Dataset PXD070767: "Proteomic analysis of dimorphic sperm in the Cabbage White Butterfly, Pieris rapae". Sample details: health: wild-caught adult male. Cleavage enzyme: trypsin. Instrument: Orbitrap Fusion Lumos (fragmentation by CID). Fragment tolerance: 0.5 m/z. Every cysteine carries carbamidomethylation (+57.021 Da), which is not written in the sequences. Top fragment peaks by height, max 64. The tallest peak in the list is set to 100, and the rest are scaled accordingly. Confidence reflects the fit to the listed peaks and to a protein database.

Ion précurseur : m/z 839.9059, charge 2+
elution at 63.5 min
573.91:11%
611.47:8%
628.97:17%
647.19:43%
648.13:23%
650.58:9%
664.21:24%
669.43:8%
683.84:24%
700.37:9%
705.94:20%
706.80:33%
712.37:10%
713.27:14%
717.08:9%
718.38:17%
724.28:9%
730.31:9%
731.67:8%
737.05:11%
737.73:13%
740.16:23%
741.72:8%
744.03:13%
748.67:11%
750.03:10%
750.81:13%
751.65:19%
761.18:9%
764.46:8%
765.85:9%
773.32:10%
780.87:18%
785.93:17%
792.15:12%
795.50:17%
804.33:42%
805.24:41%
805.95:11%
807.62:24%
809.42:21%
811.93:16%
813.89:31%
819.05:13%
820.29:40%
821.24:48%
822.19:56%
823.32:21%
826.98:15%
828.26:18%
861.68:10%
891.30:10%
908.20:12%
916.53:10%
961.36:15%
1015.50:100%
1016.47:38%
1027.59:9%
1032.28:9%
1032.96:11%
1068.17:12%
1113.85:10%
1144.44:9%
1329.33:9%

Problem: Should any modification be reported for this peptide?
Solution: No modification to report.

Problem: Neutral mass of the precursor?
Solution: The value is 1677.797 Da, the product of (m/z − 1.00728) and 2.

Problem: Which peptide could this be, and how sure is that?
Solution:
1. AENYGEPEAAPLYVR - 99%

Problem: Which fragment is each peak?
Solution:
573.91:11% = unassigned
611.47:8% = unassigned
628.97:17% = unassigned
647.19:43% = y5 or b6-NH3
648.13:23% = unassigned
650.58:9% = unassigned
664.21:24% = b6
669.43:8% = unassigned
683.84:24% = unassigned
700.37:9% = y6-H2O
705.94:20% = unassigned
706.80:33% = unassigned
712.37:10% = unassigned
713.27:14% = unassigned
717.08:9% = unassigned
718.38:17% = y6
724.28:9% = unassigned
730.31:9% = unassigned
731.67:8% = unassigned
737.05:11% = unassigned
737.73:13% = unassigned
740.16:23% = unassigned
741.72:8% = unassigned
744.03:13% = unassigned
748.67:11% = unassigned
750.03:10% = unassigned
750.81:13% = unassigned
751.65:19% = unassigned
761.18:9% = b7
764.46:8% = unassigned
765.85:9% = unassigned
773.32:10% = unassigned
780.87:18% = unassigned
785.93:17% = unassigned
792.15:12% = unassigned
795.50:17% = unassigned
804.33:42% = y14++
805.24:41% = unassigned
805.95:11% = unassigned
807.62:24% = unassigned
809.42:21% = unassigned
811.93:16% = unassigned
813.89:31% = unassigned
819.05:13% = unassigned
820.29:40% = unassigned
821.24:48% = unassigned
822.19:56% = unassigned
823.32:21% = unassigned
826.98:15% = unassigned
828.26:18% = unassigned
861.68:10% = unassigned
891.30:10% = unassigned
908.20:12% = unassigned
916.53:10% = unassigned
961.36:15% = b9
1015.50:100% = y9
1016.47:38% = y9 iso1
1027.59:9% = unassigned
1032.28:9% = b10
1032.96:11% = unassigned
1068.17:12% = unassigned
1113.85:10% = unassigned
1144.44:9% = y10
1329.33:9% = unassigned